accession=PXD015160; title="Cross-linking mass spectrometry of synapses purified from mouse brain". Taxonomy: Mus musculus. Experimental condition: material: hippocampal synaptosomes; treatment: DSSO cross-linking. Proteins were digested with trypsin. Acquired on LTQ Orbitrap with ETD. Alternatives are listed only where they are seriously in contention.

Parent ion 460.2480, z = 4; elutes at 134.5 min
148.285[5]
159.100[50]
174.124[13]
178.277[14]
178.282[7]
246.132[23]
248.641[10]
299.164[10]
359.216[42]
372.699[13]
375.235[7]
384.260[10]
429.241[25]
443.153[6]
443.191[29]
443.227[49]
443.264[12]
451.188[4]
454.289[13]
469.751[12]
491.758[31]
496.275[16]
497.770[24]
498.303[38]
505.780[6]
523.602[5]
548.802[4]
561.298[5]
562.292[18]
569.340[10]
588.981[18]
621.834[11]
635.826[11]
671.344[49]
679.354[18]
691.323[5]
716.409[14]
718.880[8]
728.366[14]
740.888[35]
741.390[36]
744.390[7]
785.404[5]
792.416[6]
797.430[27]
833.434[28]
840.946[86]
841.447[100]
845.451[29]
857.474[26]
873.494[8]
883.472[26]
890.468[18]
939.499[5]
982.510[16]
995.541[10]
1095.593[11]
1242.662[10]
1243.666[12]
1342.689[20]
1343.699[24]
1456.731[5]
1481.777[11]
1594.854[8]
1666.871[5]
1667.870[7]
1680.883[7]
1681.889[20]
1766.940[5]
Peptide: GVIPNAFEHIFTHISR 0.99
Mods: none | Monoisotopic mass: 1836.9635 Da | Error: -0.3 ppm | Matched intensity: 77% | Bonds covered: 14 of 15 | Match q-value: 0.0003 | Precursor neutral mass: 1836.963 Da
Marked peaks: 159.100 = z1; 174.124 = c2; 246.132 = z2; 248.641 = z4^2; 299.164 = z5^2; 359.216 = z3; 372.699 = z6^2; 375.235 = y3; 384.260 = c4; 429.241 = z7^2; 491.758 = c9^2; 496.275 = z4; 497.770 = z8^2; 498.303 = c5; 562.292 = z9^2; 569.340 = c6; 588.981 = z15^3; 621.834 = c11^2; 635.826 = z10^2; 671.344 = z11^2; 716.409 = c7; 728.366 = z12^2; 740.888 = c13^2; 741.390 = c13^2 iso1; 744.390 = z6; 797.430 = c14^2; 833.434 = z14^2; 840.946 = c15^2; 841.447 = c15^2 iso1; 845.451 = c8; 857.474 = z7; 873.494 = y7; 982.510 = c9; 995.541 = z8+1; 1095.593 = c10; 1242.662 = c11; 1243.666 = c11 iso1; 1342.689 = z11+1; 1343.699 = c12; 1456.731 = z12+1; 1666.871 = z14+1; 1667.870 = z14+1 iso1; 1680.883 = c15; 1681.889 = y14